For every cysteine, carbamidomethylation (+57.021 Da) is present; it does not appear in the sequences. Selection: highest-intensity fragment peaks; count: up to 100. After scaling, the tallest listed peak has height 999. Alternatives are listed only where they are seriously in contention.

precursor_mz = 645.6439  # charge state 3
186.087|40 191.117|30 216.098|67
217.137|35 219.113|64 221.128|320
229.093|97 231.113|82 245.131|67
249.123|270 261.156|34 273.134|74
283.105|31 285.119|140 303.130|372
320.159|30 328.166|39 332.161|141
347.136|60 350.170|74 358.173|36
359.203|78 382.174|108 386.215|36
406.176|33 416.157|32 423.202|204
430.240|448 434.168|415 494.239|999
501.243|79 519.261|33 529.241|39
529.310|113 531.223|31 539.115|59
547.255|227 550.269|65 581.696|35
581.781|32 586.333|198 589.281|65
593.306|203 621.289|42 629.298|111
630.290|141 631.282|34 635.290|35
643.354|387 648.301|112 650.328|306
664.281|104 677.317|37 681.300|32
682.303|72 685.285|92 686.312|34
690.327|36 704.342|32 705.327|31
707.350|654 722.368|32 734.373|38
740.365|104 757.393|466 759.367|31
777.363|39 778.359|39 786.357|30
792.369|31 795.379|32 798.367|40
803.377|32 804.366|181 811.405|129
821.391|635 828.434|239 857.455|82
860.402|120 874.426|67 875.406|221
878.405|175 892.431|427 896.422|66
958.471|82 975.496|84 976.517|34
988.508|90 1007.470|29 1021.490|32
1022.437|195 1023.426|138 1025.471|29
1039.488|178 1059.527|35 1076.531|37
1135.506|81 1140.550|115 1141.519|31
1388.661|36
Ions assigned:
  423.202 y3+ +TM[Oxidation]R
  494.239 y4+ +A
  593.306 y5+ +V
  650.328 y6+ +G
  707.350 y7+ +G
  821.391 y8+ +N
  892.431 y9+ +A
  1140.550 y11+ +TF
  1388.661 y13+ +TF
  303.130 b3+ +SSQ
  434.168 b4+ +M
  547.255 b5+ +I
  648.301 b6+ +T
  896.422 b8+ +FT
  359.203 y3-CH4SO+
  406.176 y3-NH3+
  430.240 y4-CH4SO+
  529.310 y5-CH4SO+
  586.333 y6-CH4SO+
  643.354 y7-CH4SO+
  690.327 y7-NH3+
  757.393 y8-CH4SO+
  803.377 y8-H2O+
  804.366 y8-NH3+
  828.434 y9-CH4SO+
  874.426 y9-H2O+
  875.406 y9-NH3+
  975.496 y10-CH4SO+
  1021.490 y10-H2O+
  285.119 b3-H2O+
  416.157 b4-H2O+
  529.241 b5-H2O+
  630.290 b6-H2O+
  777.363 b7-H2O+
  878.405 b8-H2O+
  1025.471 b9-H2O+
  519.261 a5+
  186.087 internal AN
  191.117 internal FA-CO
  216.098 internal SQ
  217.137 internal MI-CO
  219.113 internal FA
  221.128 internal TF-CO
  229.093 internal NGG
  231.113 internal TF-H2O
  245.131 internal MI
  249.123 internal TF
  320.159 internal TFA
  332.161 internal TFT-H2O
  347.136 internal SQM
  350.170 internal TFT
  778.359 b7-H2O+ iso1
Best hit: SSQMITFTFANGGVATM[Oxidation]R
P(correct): 99%
Runners-up: none close
Molecular formula: C82H131N23O27S2 | Mass error: +3.7 ppm | Protein's organism: Homo sapiens | Precursor neutral mass: 1933.910 Da

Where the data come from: Source species: Homo sapiens. Conditions of this sample: material: exosomes (extracellular vesicles) from AML blasts; clinical group: acute myeloid leukemia; method: LC-MS/MS, Q Exactive. Digestion of the proteins employed trypsin. Fragmentation used: HCD.